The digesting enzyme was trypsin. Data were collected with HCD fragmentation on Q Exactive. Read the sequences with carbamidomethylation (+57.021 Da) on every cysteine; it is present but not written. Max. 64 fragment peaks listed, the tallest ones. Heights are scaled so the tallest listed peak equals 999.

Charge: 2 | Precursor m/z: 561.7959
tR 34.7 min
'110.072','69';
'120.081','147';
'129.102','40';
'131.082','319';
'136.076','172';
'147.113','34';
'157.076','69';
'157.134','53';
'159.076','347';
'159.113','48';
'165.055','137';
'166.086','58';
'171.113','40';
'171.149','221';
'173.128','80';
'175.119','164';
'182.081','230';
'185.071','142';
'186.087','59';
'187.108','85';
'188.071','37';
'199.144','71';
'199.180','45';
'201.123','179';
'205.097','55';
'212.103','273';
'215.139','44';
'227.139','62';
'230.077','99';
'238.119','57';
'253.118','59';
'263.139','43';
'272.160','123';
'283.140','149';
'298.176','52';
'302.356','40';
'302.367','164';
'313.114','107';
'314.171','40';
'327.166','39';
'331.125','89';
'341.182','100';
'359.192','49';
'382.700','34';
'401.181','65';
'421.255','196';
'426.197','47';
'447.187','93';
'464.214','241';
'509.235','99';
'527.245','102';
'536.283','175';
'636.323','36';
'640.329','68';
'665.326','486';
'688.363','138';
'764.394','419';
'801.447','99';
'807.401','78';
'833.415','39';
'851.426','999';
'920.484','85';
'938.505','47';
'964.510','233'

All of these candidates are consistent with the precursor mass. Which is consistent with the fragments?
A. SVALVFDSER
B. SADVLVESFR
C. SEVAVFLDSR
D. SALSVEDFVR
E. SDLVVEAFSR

SALSVEDFVR, choice D. Ion types: b and y; matched: 2 for A, 3 for B, 1 for C, 11 for D and 1 for E.

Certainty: 99%
Identified fragments: 175.12 y(1), 421.26 y(3), 536.28 y(4), 665.33 y(5), 764.39 y(6), 382.70 y(6)^2+, 851.43 y(7), 964.51 y(8), 159.08 b(2), 272.16 b(3), 359.19 b(4), 833.42 y(7)-H2O, 341.18 b(4)-H2O, 131.08 a(2), 159.11 int(SV-CO), 173.13 int(LS-CO), 187.11 int(SV), 201.12 int(LS), 120.08 imm F